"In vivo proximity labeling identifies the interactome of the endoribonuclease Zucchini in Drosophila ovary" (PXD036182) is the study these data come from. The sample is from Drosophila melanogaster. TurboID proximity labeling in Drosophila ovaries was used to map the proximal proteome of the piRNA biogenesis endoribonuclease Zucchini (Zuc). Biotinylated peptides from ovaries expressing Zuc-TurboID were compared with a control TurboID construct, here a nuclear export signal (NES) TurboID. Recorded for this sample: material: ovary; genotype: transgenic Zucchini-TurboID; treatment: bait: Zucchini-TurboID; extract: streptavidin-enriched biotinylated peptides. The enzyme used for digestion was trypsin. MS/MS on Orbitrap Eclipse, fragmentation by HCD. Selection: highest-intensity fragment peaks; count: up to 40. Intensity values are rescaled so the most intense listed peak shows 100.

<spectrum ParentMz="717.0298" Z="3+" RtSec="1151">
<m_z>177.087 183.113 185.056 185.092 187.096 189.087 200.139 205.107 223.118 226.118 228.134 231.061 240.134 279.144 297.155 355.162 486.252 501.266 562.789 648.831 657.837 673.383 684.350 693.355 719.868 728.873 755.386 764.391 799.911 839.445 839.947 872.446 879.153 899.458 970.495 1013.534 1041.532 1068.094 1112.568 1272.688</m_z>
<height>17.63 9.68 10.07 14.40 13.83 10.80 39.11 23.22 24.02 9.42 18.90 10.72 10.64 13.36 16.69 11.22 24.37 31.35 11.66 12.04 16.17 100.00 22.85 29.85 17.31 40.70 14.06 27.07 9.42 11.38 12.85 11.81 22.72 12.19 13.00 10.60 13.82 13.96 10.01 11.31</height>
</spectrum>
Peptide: [Carbamidomethyl]-DRLKEEAAATTAAAAAATTTSA
Confidence: 25%
Other contenders: DRLK[Carbamidomethyl]EEAAATTAAAAAATTTSA 10%; anything else 65%
Neutral mass: 2148.068 Da
Peaks accounted for, taking the likeliest candidate: y2 at 177.087, b7 at 899.458, b8 at 970.495, b9 at 1041.532, b12²⁺ at 657.837, b14²⁺ at 728.873, b16²⁺ at 799.911, b10-H2O²⁺ at 562.789, b12-H2O²⁺ at 648.831, b13-H2O²⁺ at 684.350, b14-H2O²⁺ at 719.868, b15-H2O²⁺ at 755.386, a9 at 1013.534